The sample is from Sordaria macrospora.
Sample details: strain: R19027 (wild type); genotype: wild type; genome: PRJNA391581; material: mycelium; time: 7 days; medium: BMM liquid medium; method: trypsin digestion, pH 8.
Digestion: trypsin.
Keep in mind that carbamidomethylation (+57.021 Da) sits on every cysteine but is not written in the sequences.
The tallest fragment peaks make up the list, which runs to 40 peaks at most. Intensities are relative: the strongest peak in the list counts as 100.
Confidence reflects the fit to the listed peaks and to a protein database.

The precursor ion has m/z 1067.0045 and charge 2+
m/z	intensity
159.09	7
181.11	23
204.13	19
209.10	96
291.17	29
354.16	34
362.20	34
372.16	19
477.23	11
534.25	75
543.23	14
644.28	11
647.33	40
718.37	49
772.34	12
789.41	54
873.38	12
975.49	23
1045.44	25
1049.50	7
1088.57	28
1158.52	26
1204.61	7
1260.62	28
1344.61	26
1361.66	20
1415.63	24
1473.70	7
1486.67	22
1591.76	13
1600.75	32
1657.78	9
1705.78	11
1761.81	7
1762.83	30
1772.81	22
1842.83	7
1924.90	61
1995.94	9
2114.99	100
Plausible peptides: {"HAYGNTQTGDLWAALGDASGK": "99%"}
Modified residues: none
Formula: C92H137N27O32
Calculated monoisotopic mass: 2131.9923 Da
Explained intensity: 77%
Bond coverage: 17 of 20
Protein's organism: Sordaria macrospora
Precursor neutral mass: 2131.994 Da
Annotated peaks:
209.10: b2
534.25: y6
1924.90: y19
789.41: y9
718.37: y8
647.33: y7
362.20: y4
354.16: b3-H2O
291.17: y3
1260.62: y13
1088.57: y11
1344.61: b12
1158.52: b11
1045.44: b10
1415.63: b13
975.49: y10
181.11: a2
1486.67: b14
1361.66: y14
372.16: b3
204.13: y2
543.23: b5
873.38: b8
772.34: b7
477.23: y5
644.28: b6
1995.94: y20
159.09: immonium W
1842.83: b18